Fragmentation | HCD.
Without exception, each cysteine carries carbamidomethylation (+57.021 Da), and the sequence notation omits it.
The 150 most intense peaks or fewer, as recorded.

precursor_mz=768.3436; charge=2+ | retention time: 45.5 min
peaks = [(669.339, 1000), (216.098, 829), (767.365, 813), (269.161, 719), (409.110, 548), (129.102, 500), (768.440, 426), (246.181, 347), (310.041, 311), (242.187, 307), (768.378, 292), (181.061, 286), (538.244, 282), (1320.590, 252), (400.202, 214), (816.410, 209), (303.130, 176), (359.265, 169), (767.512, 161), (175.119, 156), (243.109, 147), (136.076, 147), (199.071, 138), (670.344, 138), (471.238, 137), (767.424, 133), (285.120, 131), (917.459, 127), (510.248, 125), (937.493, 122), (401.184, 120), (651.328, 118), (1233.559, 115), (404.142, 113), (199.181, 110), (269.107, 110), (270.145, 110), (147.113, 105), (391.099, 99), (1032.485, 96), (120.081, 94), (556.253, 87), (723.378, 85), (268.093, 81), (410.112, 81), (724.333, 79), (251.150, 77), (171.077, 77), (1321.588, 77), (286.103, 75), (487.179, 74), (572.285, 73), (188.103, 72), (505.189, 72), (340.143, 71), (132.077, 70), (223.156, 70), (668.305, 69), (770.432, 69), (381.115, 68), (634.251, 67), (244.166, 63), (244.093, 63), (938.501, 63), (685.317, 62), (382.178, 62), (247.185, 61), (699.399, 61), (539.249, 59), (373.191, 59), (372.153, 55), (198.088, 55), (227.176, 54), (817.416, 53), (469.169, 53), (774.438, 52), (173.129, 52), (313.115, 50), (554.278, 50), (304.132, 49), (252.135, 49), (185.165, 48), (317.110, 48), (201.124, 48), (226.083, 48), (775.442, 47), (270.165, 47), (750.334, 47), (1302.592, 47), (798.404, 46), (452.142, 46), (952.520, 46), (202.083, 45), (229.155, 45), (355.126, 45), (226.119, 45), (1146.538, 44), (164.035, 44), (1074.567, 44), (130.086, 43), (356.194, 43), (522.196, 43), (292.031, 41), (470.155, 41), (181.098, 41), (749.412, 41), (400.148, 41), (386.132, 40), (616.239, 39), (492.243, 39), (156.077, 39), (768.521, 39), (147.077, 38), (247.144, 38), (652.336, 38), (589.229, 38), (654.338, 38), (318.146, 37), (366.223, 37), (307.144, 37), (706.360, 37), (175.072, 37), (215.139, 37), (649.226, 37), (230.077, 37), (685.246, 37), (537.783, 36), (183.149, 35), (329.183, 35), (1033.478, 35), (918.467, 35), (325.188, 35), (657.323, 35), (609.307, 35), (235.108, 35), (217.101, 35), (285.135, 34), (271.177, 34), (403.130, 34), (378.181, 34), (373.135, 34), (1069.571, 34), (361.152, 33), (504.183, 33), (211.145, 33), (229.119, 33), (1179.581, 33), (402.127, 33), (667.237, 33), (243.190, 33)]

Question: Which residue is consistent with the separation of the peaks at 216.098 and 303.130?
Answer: The two peaks differ by 87.032; this matches serine (S), residue mass 87.032.

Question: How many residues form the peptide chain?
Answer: 14 residues.

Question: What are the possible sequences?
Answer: SQSSNDTFPTAMHI (secure, 99%)

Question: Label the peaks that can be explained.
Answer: [(669.34, "y6"), (216.10, "b2"), (269.16, "y2"), (538.24, "PTAMH internal"), (1320.59, "y12"), (400.20, "y3"), (816.41, "y7"), (303.13, "b3"), (199.07, "b2-NH3"), (670.34, "y6 isotope"), (471.24, "y4"), (285.12, "b3-H2O"), (917.46, "y8"), (401.18, "PTAM internal"), (651.33, "y6-H2O"), (1233.56, "y11"), (404.14, "SSND internal"), (269.11, "MH internal"), (270.15, "PTA internal"), (1032.49, "y9"), (120.08, "immonium F"), (251.15, "y2-H2O"), (1321.59, "y12 isotope"), (286.10, "b3-NH3"), (487.18, "b5-NH3"), (572.29, "y5"), (188.10, "a2"), (340.14, "AMH internal"), (539.25, "PTAMH internal isotope"), (372.15, "b4-H2O"), (198.09, "b2-H2O"), (817.42, "y7 isotope"), (554.28, "y5-H2O"), (304.13, "TAM internal"), (252.14, "PTA-H2O internal"), (317.11, "SND internal"), (270.17, "y2 isotope"), (798.40, "y7-H2O"), (202.08, "SN internal"), (147.08, "SS-CO internal"), (652.34, "y6-H2O isotope"), (175.07, "SS internal"), (230.08, "ND internal"), (918.47, "y8 isotope"), (217.10, "b2 isotope"), (373.14, "b4-NH3")]

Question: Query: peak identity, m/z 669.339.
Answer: m/z 669.339 is y6: the last 6 residues (PTAMHI), charge 1+.